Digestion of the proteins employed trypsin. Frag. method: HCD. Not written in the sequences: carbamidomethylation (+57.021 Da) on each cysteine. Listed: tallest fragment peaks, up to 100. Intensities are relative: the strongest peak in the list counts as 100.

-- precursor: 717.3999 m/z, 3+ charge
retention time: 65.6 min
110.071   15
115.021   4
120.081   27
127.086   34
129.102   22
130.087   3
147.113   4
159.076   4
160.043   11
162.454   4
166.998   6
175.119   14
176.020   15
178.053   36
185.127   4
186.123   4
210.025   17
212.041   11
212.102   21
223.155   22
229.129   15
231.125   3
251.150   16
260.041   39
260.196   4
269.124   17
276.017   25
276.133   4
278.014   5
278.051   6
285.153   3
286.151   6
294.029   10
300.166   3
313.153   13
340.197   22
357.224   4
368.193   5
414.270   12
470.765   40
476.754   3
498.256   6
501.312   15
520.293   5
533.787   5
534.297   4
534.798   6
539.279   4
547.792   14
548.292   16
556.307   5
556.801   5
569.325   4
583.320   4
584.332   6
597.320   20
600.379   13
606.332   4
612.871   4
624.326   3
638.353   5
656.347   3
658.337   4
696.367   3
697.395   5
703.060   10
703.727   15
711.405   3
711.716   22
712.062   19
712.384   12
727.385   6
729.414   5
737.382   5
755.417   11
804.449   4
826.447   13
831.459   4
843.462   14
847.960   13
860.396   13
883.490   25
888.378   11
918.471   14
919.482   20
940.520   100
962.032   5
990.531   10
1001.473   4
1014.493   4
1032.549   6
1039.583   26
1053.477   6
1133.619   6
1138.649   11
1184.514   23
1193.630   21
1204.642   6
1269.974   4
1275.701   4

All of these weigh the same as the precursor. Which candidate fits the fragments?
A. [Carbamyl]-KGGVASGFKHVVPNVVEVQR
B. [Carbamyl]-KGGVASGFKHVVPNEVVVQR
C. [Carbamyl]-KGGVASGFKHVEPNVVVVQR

Option B. The counts of b and y ions that match are 16 for A, 18 for B and 14 for C.

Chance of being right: 98%
Peak identities:
110.071 → imm(H)
120.081 → imm(F)
159.076 → int(AS)
175.119 → y1
212.102 → b2-NH3
229.129 → b2
269.124 → b3-NH3
285.153 → int(GGVA)
286.151 → b3
368.193 → b4-NH3
470.765 → y8²⁺
498.256 → b10-NH3²⁺
501.312 → y4
520.293 → y9²⁺
539.279 → int(PNEVV)
547.792 → b11-NH3²⁺
548.292 → b11-NH3²⁺+i
556.307 → b11²⁺
597.320 → b12-NH3²⁺
600.379 → y5
638.353 → y11²⁺
711.405 → p-H2O³⁺
711.716 → p-NH3³⁺
712.384 → y6-NH3
729.414 → y6
804.449 → y14²⁺
826.447 → y7-NH3
843.462 → y7
847.960 → y15²⁺
883.490 → y16²⁺
940.520 → y8
1039.583 → y9
1138.649 → y10
1193.630 → b12-NH3
1275.701 → y11